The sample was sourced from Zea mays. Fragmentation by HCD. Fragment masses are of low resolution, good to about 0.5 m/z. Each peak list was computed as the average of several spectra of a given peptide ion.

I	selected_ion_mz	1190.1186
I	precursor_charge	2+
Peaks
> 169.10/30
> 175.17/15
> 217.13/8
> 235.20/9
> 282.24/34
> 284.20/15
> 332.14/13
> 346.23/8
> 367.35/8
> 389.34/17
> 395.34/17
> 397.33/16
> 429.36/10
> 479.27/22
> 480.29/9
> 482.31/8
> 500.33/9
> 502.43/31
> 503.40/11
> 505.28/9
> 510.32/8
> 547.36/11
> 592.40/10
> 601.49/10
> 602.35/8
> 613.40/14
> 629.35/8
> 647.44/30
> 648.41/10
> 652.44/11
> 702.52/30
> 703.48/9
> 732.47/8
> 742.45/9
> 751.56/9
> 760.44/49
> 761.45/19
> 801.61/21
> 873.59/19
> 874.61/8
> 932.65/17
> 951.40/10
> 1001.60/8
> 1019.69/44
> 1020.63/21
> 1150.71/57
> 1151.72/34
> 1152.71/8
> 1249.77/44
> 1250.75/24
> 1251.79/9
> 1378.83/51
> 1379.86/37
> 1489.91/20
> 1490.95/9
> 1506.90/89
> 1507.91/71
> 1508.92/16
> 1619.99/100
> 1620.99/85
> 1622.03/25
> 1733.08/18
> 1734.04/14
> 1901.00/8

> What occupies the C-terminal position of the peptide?
Arginine, i.e. R.

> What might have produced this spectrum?
FSEDPAIIQEVMSMVTVLTLR
Match probability: 0.99

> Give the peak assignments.
ion	m/z
y1	175.17
b2-H2O	217.13
b2	235.20
b3-H2O	346.23
y3	389.34
b4	479.27
b4 13C	480.29
y4	502.43
y4 13C	503.40
y5	601.49
b6-H2O	629.35
b6	647.44
b6 13C	648.41
y6	702.52
y6 13C	703.48
a7	732.47
b7-H2O	742.45
b7	760.44
b7 13C	761.45
y7	801.61
b8	873.59
b8 13C	874.61
y8	932.65
y17++	951.40
b9	1001.60
y9	1019.69
y9 13C	1020.63
y10	1150.71
y10 13C	1151.72
y11	1249.77
y11 13C	1250.75
y12	1378.83
y12 13C	1379.86
y13-NH3	1489.91
y13-NH3 13C	1490.95
y13	1506.90
y13 13C	1507.91
y14	1619.99
y14 13C	1620.99
y15	1733.08
y15 13C	1734.04
y17	1901.00